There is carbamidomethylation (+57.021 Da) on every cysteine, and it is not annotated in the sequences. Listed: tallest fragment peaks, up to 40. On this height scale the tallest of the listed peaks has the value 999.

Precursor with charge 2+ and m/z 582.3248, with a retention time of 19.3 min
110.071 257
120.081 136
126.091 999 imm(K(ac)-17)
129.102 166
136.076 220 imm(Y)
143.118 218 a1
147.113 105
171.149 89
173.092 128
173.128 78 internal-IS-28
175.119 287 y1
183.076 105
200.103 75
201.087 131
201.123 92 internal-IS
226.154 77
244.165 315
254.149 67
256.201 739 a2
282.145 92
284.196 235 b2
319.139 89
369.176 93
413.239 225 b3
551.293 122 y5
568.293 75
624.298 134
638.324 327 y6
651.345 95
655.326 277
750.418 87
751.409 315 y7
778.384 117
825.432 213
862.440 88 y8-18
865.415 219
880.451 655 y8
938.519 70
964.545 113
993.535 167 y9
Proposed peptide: K(+42.01)LEISGVGYR [almost certain]
Modifications: acetylation on K1 | Formula: C52H86N14O16 | Calculated mass: 1162.6346 Da | Share of listed intensity explained: 59% | Protein: Large ribosomal subunit protein uL6 (rplF, P46786) | Taxon: Streptomyces coelicolor | Residues the ladder does not order: G6-Y9

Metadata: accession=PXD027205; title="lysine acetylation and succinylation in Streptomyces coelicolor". Sample origin: Streptomyces coelicolor. The study maps lysine acetylation and succinylation in Streptomyces coelicolor and tests how deleting the sirtuin-type deacylases CobB1 and CobB2 changes them. Wild type was profiled for the acetylome, and wild type, ∆SccobB1 and ∆SccobB2 were quantified in three biological replicates after antibody enrichment of acetylated or succinylated peptides. Sample details: strain: M145; material: mycelium cells; medium: TSB with 50 mM glucose; time: log phase, 2 days. Digestion was done with trypsin. For these measurements the instrument was Q Exactive HF-X and fragmentation was done by HCD.